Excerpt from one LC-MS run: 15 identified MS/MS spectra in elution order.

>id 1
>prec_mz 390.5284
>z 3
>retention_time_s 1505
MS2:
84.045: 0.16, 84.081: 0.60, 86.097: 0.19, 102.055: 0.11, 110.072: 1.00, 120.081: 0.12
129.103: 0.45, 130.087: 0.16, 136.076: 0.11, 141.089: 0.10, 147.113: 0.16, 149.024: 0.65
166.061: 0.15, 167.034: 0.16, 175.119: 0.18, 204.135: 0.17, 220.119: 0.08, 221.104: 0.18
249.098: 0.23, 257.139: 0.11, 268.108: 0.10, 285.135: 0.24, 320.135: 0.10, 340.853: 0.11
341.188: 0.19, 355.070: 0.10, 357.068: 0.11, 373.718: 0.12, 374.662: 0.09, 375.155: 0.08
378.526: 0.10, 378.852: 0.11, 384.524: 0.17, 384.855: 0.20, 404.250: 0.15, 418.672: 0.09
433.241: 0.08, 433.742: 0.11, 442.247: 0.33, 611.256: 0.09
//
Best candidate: QHAYEHSLGK (confidence 90%)
Annotation: E-H2O immonium (84.045); K-NH3 immonium (84.081); L/I immonium (86.097); E immonium (102.055); H immonium (110.072); y1-H2O (129.103); y1-NH3 (130.087); Y immonium (136.076); y1 (147.113); y2 (204.135); b2-NH3 (249.098); b3-NH3 (320.135); b6-H2O 2+ (374.662); b6-NH3 2+ (375.155); precursor-H2O 3+ (384.524); precursor-NH3 3+ (384.855); y4 (404.250); b7-NH3 2+ (418.672); b5-H2O (611.256)

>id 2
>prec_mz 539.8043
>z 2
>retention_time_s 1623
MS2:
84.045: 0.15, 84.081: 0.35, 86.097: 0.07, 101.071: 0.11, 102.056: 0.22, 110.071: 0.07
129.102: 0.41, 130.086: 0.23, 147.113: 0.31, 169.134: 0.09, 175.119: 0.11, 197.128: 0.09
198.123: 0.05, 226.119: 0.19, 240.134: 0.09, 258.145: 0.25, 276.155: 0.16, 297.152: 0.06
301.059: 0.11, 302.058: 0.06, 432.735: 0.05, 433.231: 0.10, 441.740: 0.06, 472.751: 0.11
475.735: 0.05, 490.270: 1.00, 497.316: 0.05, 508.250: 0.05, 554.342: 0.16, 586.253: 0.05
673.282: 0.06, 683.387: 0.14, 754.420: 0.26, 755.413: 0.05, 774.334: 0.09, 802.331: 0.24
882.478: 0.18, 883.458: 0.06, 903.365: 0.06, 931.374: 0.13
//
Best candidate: VPQAEGPPKR (confidence 99%)
Annotation: E-H2O immonium (84.045); K-NH3 immonium (84.081); Q immonium (101.071); E immonium (102.056); a2 (169.134); y1 (175.119); b2 (197.128); y8-H2O 2+ (432.735); y8-NH3 2+ (433.231); y8 2+ (441.740); y9 2+ (490.270); y4 (497.316); y5 (554.342); y6 (683.387); y7 (754.420); y8 (882.478)

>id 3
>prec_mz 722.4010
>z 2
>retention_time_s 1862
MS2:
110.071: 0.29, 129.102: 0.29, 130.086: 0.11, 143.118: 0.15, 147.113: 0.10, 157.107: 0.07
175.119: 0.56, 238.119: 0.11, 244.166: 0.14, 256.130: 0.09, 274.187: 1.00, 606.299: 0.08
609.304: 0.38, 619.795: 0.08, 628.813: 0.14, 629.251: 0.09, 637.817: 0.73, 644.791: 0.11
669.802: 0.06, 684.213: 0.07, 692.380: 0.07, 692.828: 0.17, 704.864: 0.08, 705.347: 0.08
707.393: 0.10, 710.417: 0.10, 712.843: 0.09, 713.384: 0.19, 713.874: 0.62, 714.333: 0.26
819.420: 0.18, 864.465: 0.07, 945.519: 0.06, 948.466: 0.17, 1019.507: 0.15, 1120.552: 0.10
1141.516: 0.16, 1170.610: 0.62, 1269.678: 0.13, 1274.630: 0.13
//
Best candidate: KTSSSSRPLPEVR (confidence 90%)
Annotation: y1-H2O (157.107); y1 (175.119); y2 (274.187); y6 (710.417); b11 (1170.610); b12 (1269.678)

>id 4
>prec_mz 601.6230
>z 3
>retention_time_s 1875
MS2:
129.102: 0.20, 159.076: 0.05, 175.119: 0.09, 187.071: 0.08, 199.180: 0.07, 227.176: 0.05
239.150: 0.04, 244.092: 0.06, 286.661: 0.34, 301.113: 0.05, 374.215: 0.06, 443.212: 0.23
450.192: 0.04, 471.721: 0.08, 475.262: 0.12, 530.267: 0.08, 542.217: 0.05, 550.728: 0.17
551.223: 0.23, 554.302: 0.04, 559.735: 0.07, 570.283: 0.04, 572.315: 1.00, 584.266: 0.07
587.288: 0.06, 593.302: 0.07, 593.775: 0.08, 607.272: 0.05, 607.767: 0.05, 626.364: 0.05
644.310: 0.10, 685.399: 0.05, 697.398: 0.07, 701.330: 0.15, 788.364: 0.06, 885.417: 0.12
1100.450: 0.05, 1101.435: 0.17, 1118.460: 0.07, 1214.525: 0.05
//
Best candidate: QKAKDDDDSDIPTAQR (confidence 90%)
Annotation: y1 (175.119); b2-H2O (239.150); y5 2+ (286.661); y3 (374.215); b8-NH3 2+ (450.192); y4 (475.262); b10-H2O 2+ (550.728); b10-NH3 2+ (551.223); b10 2+ (559.735); y5 (572.315); b11-H2O 2+ (607.272); b11-NH3 2+ (607.767); y6 (685.399); b10-H2O (1100.450); b10-NH3 (1101.435); b10 (1118.460); b11-NH3 (1214.525)

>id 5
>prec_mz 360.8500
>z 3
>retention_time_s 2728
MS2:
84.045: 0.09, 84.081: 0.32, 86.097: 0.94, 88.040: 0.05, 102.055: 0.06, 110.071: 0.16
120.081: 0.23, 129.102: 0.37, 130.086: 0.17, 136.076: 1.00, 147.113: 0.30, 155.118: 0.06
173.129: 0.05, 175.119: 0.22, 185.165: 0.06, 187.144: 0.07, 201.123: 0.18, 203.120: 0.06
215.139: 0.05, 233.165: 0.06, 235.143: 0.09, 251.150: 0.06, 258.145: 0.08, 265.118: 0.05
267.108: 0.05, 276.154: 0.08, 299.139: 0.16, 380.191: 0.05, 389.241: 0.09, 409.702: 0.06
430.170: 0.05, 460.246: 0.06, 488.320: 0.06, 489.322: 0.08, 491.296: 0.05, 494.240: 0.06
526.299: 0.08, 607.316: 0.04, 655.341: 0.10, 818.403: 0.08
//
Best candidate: VYYEHLEK (confidence 99%)
Annotation: E-H2O immonium (84.045); K-NH3 immonium (84.081); L/I immonium (86.097); E immonium (102.055); H immonium (110.071); y1-H2O (129.102); y1-NH3 (130.086); Y immonium (136.076); y1 (147.113); a2 (235.143); HL internal (251.150); y2-H2O (258.145); EH internal (267.108); y2 (276.154); EHL internal (380.191); y3 (389.241); y6 2+ (409.702); YEH internal (430.170); y4 (526.299); y5 (655.341); y6 (818.403)

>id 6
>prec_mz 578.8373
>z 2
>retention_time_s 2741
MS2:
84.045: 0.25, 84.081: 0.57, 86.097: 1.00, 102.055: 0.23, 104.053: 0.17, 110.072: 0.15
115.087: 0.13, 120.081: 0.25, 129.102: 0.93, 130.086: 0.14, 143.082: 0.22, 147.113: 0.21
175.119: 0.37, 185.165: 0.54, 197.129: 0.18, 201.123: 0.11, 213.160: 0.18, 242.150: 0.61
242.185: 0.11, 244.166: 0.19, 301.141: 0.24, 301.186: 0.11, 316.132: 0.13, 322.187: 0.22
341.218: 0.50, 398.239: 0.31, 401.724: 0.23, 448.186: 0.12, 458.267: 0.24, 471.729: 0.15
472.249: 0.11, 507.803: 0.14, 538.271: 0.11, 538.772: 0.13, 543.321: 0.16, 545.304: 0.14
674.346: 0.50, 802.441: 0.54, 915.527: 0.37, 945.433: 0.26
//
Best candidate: AAVLKEQLER (confidence 99%)
Annotation: E-H2O immonium (84.045); K-NH3 immonium (84.081); L/I immonium (86.097); E immonium (102.055); a2 (115.087); b2 (143.082); y1 (175.119); VL-CO internal (185.165); VL internal (213.160); b3 (242.150); LK internal (242.185); y6 2+ (401.724); y7 2+ (458.267); y8 2+ (507.803); y9 2+ (543.321); y4 (545.304); y5 (674.346); y6 (802.441); y7 (915.527)

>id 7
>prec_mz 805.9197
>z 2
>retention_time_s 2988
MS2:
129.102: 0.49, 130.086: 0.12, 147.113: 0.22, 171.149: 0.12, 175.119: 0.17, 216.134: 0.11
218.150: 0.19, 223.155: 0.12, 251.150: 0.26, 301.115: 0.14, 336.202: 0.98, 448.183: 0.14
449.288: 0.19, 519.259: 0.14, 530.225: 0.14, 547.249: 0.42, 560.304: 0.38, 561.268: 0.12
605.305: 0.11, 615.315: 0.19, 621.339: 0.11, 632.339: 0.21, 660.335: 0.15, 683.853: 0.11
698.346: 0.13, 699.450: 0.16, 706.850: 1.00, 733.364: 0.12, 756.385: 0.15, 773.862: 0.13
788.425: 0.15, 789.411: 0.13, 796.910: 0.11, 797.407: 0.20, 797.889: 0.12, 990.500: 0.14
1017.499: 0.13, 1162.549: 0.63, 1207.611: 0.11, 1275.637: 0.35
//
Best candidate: VVHLGDKEQSNWAK (confidence 99%)
Annotation: y1-H2O (129.102); y1-NH3 (130.086); y1 (147.113); a2 (171.149); y2 (218.150); HL-CO internal (223.155); HL internal (251.150); b3 (336.202); b4 (449.288); y5 (605.305); b6 (621.339); y12 2+ (706.850); y6 (733.364); y13 2+ (756.385); precursor-H2O 2+ (796.910); precursor-NH3 2+ (797.407); y8 (990.500); y10 (1162.549); b11 (1207.611); y11 (1275.637)

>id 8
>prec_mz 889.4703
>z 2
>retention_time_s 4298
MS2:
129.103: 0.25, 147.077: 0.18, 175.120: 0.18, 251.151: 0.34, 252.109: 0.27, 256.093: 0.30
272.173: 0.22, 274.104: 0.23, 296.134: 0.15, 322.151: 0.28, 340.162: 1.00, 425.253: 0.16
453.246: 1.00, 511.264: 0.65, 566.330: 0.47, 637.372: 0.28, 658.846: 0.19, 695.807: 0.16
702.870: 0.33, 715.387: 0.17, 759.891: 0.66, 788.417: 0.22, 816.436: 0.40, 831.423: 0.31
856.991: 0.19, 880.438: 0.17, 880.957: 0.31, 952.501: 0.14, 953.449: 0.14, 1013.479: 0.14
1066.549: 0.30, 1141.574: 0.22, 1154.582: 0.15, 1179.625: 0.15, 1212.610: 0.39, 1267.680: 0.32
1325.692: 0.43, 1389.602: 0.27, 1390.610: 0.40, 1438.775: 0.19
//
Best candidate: TTHLIAKEEMIHNLQ (confidence 99%)
Annotation: y1 (147.077); HL internal (251.151); HN internal (252.109); b3-H2O (322.151); b3 (340.162); a4 (425.253); b4 (453.246); y4 (511.264); b5 (566.330); b6 (637.372); b12 2+ (702.870); b13 2+ (759.891); y13 2+ (788.417); b14 2+ (816.436); precursor-NH3 2+ (880.957); y8 (1013.479); y9 (1141.574); b10 (1154.582); y10 (1212.610); b11 (1267.680); y11 (1325.692); y12 (1438.775)

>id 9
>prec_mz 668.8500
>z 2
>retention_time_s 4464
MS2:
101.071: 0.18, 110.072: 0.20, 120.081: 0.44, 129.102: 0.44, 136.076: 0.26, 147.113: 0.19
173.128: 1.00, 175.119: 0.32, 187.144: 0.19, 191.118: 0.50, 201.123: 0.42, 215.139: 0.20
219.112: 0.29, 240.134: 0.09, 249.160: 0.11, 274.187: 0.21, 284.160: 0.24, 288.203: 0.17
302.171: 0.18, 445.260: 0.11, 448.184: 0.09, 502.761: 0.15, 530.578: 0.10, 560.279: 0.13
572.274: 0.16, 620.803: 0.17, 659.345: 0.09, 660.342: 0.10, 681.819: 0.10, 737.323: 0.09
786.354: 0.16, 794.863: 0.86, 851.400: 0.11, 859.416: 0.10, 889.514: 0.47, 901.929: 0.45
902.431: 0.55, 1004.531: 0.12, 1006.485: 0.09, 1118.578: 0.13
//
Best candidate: AFNDPFIQKEK (confidence 90%)
Annotation: Q immonium (101.071); F immonium (120.081); y1-H2O (129.102); y1 (147.113); a2 (191.118); b2 (219.112); y7 2+ (445.260); b4 (448.184); y7 (889.514); y8 (1004.531); y9 (1118.578)

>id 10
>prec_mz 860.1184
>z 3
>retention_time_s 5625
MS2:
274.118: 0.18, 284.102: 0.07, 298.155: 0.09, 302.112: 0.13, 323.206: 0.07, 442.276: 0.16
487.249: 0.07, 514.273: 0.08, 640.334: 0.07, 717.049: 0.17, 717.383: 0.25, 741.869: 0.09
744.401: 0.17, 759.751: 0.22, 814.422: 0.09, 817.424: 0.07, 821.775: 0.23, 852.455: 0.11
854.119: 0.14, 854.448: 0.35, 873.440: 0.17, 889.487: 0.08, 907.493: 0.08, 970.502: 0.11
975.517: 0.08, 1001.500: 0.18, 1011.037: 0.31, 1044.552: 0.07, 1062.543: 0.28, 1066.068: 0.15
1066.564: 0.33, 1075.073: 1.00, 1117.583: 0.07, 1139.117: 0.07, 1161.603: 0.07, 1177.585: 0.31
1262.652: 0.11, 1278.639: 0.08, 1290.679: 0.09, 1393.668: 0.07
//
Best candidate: ANSALTPPKPESGLTLQESNTPGLR (confidence 90%)
Annotation: PPK internal (323.206); y4 (442.276); y6-NH3 (640.334); y7 (744.401); precursor-H2O 3+ (854.119); precursor-NH3 3+ (854.448); y8 (873.440); y9 (1001.500); y19 2+ (1011.037)
Another precursor seems to contribute: VDIDTPDIDIHGPEGK, 2+, precursor 860.92. Ions: y5 (487.249); y11 (1177.585); y12 (1278.639); y13 (1393.668)

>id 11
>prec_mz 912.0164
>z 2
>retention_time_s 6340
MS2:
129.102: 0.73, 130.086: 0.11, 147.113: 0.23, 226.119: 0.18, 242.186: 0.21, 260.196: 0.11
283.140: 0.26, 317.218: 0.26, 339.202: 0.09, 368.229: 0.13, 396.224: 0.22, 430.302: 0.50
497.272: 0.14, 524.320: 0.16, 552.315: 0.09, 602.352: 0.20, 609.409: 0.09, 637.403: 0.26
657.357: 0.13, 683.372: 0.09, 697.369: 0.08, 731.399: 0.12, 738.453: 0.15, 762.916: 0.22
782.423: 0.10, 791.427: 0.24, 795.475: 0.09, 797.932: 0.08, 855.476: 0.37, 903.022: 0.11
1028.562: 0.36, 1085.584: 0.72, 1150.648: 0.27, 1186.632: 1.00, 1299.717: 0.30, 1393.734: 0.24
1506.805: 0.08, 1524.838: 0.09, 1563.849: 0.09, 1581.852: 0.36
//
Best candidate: LKGPQITGPSLEGDLGLK (confidence 99%)
Annotation: y1-H2O (129.102); y1-NH3 (130.086); y1 (147.113); PQ internal (226.119); b2 (242.186); y2 (260.196); GPQ internal (283.140); y3 (317.218); PQI internal (339.202); GPQI internal (396.224); y4 (430.302); PQITG internal (497.272); b5 (524.320); y6 (602.352); a6 (609.409); b6 (637.403); b14 2+ (697.369); y7 (731.399); b7 (738.453); y15 2+ (762.916); b16 2+ (782.423); y16 2+ (791.427); b8 (795.475); y17 2+ (855.476); precursor-H2O 2+ (903.022); y10 (1028.562); y11 (1085.584); y12 (1186.632); y13 (1299.717); b14 (1393.734); b15 (1506.805); y15 (1524.838); b16 (1563.849); y16 (1581.852)

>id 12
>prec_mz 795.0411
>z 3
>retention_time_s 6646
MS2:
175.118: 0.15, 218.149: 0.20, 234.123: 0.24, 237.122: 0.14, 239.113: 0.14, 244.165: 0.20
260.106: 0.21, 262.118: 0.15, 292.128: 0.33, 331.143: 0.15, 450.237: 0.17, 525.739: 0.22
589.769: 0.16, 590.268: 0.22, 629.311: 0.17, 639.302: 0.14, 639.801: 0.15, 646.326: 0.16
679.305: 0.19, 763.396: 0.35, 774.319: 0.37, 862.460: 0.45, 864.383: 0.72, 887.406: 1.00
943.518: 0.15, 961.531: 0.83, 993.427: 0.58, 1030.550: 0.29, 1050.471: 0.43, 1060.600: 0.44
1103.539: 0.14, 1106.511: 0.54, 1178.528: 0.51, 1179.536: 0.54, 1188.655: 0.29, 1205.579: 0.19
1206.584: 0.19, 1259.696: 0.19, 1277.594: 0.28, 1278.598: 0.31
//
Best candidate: ERETEELYQVIEGQNDTMAK (confidence 99%)
Annotation: y2 (218.149); YQ internal (292.128); y4 (450.237); b8 2+ (525.739); b9 2+ (589.769); b9 2+ M+1 (590.268); b10 2+ (639.302); b10 2+ M+1 (639.801); y6 (679.305); b6 (774.319); y8 (864.383); b7 (887.406); y9 (993.427); b8 (1050.471); y10 (1106.511); b9 (1178.528); b9 M+1 (1179.536); y11 (1205.579); y11 M+1 (1206.584); b10 (1277.594); b10 M+1 (1278.598)

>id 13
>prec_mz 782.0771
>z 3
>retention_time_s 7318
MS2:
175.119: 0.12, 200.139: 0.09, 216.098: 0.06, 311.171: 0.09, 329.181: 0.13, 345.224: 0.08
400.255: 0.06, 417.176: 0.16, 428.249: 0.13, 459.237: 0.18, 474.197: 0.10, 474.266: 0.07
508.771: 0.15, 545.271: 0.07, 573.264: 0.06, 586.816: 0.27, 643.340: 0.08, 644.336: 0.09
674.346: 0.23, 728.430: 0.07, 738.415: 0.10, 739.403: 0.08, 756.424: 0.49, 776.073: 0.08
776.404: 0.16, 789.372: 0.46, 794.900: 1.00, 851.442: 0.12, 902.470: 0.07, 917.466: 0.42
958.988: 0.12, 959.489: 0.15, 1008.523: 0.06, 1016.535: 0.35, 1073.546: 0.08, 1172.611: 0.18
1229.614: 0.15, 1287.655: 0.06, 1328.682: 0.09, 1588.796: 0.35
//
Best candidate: KAEVNTIPGFDGVVKDAEEAVR (confidence 99%)
Annotation: y1 (175.119); b2 (200.139); NT internal (216.098); b3-H2O (311.171); b3 (329.181); y3 (345.224); a4 (400.255); PGFD internal (417.176); b4 (428.249); y8 2+ (459.237); PGFDG internal (474.197); y4 (474.266); y9 2+ (508.771); PGFDGV internal (573.264); y11 2+ (586.816); b6 (643.340); y12 2+ (644.336); y6 (674.346); a7 (728.430); b7-H2O (738.415); b7-NH3 (739.403); b7 (756.424); precursor-H2O 3+ (776.073); precursor-NH3 3+ (776.404); y7 (789.372); y15 2+ (794.900); y16 2+ (851.442); y8 (917.466); y18 2+ (958.988); y18 2+ M+1 (959.489); y19 2+ (1008.523); y9 (1016.535); precursor 2+ (1172.611); b12 (1229.614); y12 (1287.655); b13 (1328.682); y15 (1588.796)

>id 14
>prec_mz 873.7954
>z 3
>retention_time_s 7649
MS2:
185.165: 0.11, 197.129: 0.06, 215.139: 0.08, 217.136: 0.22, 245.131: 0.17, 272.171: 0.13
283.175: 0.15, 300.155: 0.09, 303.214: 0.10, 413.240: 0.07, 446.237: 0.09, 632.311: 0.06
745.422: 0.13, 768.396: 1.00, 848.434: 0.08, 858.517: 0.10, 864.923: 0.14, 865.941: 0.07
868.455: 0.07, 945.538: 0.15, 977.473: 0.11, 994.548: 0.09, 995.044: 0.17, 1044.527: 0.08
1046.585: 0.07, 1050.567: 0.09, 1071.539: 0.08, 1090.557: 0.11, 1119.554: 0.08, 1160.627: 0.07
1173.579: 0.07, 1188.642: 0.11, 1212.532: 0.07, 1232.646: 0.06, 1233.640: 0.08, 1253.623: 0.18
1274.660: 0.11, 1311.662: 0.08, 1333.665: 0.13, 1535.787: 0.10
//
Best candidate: LMASTQPFKDIINNTSLAELEKR (confidence 99%)
Annotation: a2 (217.136); b2 (245.131); y2 (303.214); b6 (632.311); y6 (745.422); y7 (858.517); y8 (945.538); y17 2+ (994.548); y17 2+ M+1 (995.044); y9 (1046.585); b10 (1119.554); y10 (1160.627); b11 (1232.646); b11 M+1 (1233.640); y11 (1274.660)

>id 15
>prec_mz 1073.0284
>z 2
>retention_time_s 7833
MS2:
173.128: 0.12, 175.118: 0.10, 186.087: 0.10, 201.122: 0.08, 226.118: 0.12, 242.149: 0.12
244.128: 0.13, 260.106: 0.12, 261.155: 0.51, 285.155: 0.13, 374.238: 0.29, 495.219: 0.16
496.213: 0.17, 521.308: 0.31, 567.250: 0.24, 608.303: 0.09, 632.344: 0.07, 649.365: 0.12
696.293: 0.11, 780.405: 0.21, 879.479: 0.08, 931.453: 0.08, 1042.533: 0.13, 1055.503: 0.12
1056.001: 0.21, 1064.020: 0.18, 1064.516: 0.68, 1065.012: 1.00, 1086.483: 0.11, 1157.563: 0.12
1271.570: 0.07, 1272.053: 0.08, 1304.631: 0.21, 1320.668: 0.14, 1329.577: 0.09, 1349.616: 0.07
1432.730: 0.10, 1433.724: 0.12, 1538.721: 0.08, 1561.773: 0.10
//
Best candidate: QGVNNAEKFDYVMQFLNK (confidence 99%)
Annotation: b2 (186.087); y2-NH3 (244.128); MQ internal (260.106); y2 (261.155); b3 (285.155); y3 (374.238); b5-NH3 (496.213); y4 (521.308); b6-NH3 (567.250); y5-NH3 (632.344); y5 (649.365); b7-NH3 (696.293); y6 (780.405); y7 (879.479); y8 (1042.533); precursor-H2O 2+ (1064.020); precursor-NH3 2+ (1064.516); precursor-NH3 2+ M+1 (1065.012); b10-NH3 (1086.483); y9 (1157.563); y10 (1304.631); y11 (1432.730); y11 M+1 (1433.724); y12 (1561.773)

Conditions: The study covers Homo sapiens and Mus musculus. The digest was prepared with trypsin. Instrument used: Q Exactive.